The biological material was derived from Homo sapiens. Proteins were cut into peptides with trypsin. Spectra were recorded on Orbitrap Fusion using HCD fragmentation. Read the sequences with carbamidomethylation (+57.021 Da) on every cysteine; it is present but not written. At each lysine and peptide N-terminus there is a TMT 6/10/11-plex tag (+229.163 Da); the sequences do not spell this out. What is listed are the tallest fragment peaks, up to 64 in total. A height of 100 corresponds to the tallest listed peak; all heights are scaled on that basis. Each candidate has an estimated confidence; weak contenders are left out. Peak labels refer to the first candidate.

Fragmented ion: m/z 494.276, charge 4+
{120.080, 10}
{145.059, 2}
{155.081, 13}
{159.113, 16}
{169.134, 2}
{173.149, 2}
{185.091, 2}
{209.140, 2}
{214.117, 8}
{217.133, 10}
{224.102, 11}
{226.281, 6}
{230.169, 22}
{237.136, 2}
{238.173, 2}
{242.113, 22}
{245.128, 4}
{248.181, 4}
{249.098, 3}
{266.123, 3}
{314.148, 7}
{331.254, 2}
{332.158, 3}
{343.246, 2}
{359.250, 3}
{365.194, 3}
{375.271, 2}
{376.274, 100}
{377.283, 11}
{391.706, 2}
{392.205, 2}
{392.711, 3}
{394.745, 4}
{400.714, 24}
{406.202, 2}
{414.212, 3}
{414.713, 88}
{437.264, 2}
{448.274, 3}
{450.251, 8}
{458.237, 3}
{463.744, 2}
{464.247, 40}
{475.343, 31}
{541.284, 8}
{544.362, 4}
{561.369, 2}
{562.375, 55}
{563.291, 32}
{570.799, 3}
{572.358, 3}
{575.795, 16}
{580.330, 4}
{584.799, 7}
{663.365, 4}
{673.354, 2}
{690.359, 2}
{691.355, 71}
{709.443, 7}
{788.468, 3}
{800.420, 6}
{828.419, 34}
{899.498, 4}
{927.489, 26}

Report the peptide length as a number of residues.
Its length is 14 residues.

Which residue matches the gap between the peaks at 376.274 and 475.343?
The step is 99.069; valine (V) has residue mass 99.068 and matches it.

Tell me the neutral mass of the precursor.
1973.075 Da, the result of (m/z minus 1.00728) times 4.

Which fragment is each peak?
376.274 [y1] | 475.343 [y2] | 238.173 [y2 2+] | 562.375 [y3] | 709.443 [y4] | 448.274 [b2] | 691.355 [b4] | 828.419 [b5] | 414.713 [b5 2+] | 927.489 [b6] | 464.247 [b6 2+] | 541.284 [b8 2+] | 584.799 [b9 2+] | 359.250 [y1-NH3] | 544.362 [y3-H2O] | 394.745 [y5-H2O 2+] | 673.354 [b4-H2O] | 406.202 [b5-NH3 2+] | 575.795 [b9-H2O 2+] | 663.365 [a4] | 800.420 [a5] | 145.059 [int. GS] | 155.081 [int. PG] | 185.091 [int. SP] | 209.140 [int. HV-CO] | 217.133 [int. PF-CO] | 224.102 [int. PGS-H2O] | 237.136 [int. HV] | 242.113 [int. PGS] | 245.128 [int. PF] | 266.123 [int. QH] | 314.148 [int. SPF-H2O] | 332.158 [int. SPF] | 365.194 [int. QHV] | 120.080 [immonium F] | 230.169 [intact tag]

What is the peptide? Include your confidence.
FADQHVPGSPFSVK, firm, 99%

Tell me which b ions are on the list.
b2, b4, b5, b6, b8 and b9.

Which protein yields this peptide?
Filamin-A (FLNA, P21333), residues 2120 to 2133.

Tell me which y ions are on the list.
y1, y2, y3 and y4.